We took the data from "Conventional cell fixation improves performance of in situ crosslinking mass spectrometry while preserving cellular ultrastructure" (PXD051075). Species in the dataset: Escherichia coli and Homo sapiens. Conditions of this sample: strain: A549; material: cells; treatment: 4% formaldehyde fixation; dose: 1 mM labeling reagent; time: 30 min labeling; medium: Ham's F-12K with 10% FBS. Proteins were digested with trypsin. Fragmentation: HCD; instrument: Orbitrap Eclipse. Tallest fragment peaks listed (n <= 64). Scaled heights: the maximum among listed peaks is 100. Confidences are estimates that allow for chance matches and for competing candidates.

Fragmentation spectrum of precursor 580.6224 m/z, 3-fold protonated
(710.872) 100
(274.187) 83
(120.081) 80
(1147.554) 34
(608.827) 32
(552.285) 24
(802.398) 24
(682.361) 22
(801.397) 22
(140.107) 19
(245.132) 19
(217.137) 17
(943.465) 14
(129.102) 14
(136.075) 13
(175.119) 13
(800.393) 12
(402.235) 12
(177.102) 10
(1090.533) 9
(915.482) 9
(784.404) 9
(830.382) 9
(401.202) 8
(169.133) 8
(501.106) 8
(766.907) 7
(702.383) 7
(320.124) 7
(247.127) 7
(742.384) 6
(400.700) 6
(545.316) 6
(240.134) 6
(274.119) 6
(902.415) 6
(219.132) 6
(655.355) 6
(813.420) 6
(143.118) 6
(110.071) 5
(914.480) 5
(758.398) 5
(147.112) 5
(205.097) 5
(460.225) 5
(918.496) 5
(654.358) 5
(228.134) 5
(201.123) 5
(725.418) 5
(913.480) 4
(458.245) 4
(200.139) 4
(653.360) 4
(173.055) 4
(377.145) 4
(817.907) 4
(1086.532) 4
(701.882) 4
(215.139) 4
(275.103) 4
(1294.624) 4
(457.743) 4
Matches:
1) DGFGFIK[+56.0262]C[+57.0215]VDRDVR (confidence 90%)
Cleavages seen: 9 of 13
Species: Homo sapiens
Observed mass: 1738.845 Da
Peaks accounted for: 175.119 y1 +R, 274.187 y2 +V, 545.316 y4 +RD, 460.225 y7(2+) +C[+57.0215]VD, 552.285 y8(2+) +K[+56.0262], 608.827 y9(2+) +I, 682.361 y10(2+) +F, 710.872 y11(2+) +G, 784.404 y12(2+) +F, 173.055 b2 +DG, 320.124 b3 +F, 377.145 b4 +G, 742.384 y6-NH3, 902.415 y7-NH3, 1086.532 y8-NH3, 177.102 internal-GF-CO, 205.097 internal-GF, 458.245 internal-IK[+56.0262]C[+57.0215], 120.081 immonium F